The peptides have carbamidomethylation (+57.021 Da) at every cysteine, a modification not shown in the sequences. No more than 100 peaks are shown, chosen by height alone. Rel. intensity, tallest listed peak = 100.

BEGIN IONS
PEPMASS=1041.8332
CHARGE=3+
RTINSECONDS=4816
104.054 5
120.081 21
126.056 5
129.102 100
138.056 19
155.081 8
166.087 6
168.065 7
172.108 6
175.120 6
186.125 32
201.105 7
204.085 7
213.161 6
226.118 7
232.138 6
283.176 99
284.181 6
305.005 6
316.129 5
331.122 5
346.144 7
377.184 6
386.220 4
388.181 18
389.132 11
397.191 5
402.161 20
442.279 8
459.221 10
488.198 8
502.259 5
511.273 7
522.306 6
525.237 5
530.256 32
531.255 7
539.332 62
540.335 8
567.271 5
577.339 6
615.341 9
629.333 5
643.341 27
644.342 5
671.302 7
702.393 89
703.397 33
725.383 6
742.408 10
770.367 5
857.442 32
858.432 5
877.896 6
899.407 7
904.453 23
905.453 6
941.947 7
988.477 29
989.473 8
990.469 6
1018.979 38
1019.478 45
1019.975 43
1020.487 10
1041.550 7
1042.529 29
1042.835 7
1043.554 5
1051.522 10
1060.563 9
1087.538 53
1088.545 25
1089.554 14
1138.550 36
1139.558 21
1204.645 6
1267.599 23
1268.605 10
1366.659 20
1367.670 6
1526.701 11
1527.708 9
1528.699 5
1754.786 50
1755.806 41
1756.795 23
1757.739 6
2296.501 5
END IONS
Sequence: KSGDAAIVDMVPGKPMCVESFSDYPPLGR
Probability: 99%
Other contenders: none close
Mods: only the fixed ones; Theoretical neutral mass: 3122.4875 Da; Error: -3.1 ppm; Precursor neutral mass: 3122.478 Da; Stretches of unproven order: K1-D4, P12-G13, P15-M16, S22-D23, P26-L27
Fragment annotation: 104.054 imm(M), 120.081 imm(F), 155.081 internal PG, 175.120 y1, 186.125 internal GK, 213.161 internal IV, 232.138 y2, 283.176 internal PGK, 284.181 internal PGK M+1, 331.122 internal SGDA, 346.144 internal VDM, 388.181 b4, 389.132 internal PMC, 442.279 y4, 459.221 b5, 488.198 internal PMCV, 502.259 a6, 511.273 internal PGKPM, 522.306 y5-NH3, 530.256 b6, 531.255 b6 M+1, 539.332 y5, 540.335 y5 M+1, 643.341 b7, 644.342 b7 M+1, 671.302 internal PGKPMC, 702.393 y6, 703.397 y6 M+1, 725.383 b8-NH3, 742.408 b8, 857.442 b9, 877.896 y15²⁺, 904.453 y8, 905.453 y8 M+1, 941.947 y16²⁺, 988.477 b10, 989.473 b10 M+1, 990.469 b10 M+2, 1018.979 y18²⁺, 1019.478 y18²⁺ M+1, 1019.975 y18²⁺ M+2, 1051.522 y9, 1087.538 b11, 1088.545 b11 M+1, 1089.554 b11 M+2, 1138.550 y10, 1139.558 y10 M+1, 1267.599 y11, 1268.605 y11 M+1, 1366.659 y12, 1367.670 y12 M+1, 1526.701 y13, 1527.708 y13 M+1, 1528.699 y13 M+2, 1754.786 y15

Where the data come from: Organism(s): Homo sapiens. Conditions of this sample: material: kidney tissue; method: LC-MS/MS, Q Exactive HF. Fragmentation type: HCD.